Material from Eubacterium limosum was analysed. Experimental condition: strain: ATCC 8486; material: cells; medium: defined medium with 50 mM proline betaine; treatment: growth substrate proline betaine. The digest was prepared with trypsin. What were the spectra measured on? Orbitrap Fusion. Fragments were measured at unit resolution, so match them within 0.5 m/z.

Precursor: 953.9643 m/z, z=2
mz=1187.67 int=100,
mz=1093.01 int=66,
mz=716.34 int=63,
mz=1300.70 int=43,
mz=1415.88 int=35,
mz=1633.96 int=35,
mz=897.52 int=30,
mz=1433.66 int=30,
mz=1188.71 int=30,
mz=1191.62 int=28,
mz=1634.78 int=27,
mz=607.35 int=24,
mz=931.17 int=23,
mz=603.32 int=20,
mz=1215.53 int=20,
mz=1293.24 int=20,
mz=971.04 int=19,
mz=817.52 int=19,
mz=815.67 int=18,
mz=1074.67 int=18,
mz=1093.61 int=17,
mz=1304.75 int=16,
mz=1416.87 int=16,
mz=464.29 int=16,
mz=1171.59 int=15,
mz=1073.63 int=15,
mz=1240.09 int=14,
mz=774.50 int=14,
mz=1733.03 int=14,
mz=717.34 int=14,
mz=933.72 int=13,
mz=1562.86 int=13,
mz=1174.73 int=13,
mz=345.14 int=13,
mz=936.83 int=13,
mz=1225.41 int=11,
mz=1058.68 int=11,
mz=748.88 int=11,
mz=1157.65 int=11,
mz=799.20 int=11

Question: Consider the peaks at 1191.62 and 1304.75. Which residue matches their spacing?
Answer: The distance between the peaks is 113.13, which fits the residue mass of leucine or isoleucine (L/I), 113.08.

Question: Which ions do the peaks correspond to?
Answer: 603.32 y5, 716.34 y6, 815.67 y7, 1073.63 y9, 1187.67 y10, 1300.70 y11, 1415.88 y12, 1562.86 y13, 1633.96 y14, 897.52 y15(2+), 345.14 b3, 607.35 b5, 1191.62 b10, 1304.75 b11, 1433.66 b12, 1733.03 b15, 1074.67 b9-18, 1174.73 b10-17, 464.29 a4, 817.52 b7-17 or y14(2+), 717.34 y6 13C, 1188.71 y10 13C, 1416.87 y12 13C, 1634.78 y14 13C

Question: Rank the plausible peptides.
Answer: IC[Carbamidomethyl]AFDINEEVLEDALR (99%)

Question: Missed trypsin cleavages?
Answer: Zero.

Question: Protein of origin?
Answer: Prephenate dehydrogenase (B2M23_03870, A0AAC9QRV0), residues 33 to 48 (not unique: other genes encoding it, 2).

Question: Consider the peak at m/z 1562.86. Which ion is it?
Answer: The peak at m/z 1562.86 comes from y13, that is, the last 13 residues (FDINEEVLEDALR), charge 1+.

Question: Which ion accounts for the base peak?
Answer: That's y10 at m/z 1187.67, in other words the last 10 residues (NEEVLEDALR), charge 1+.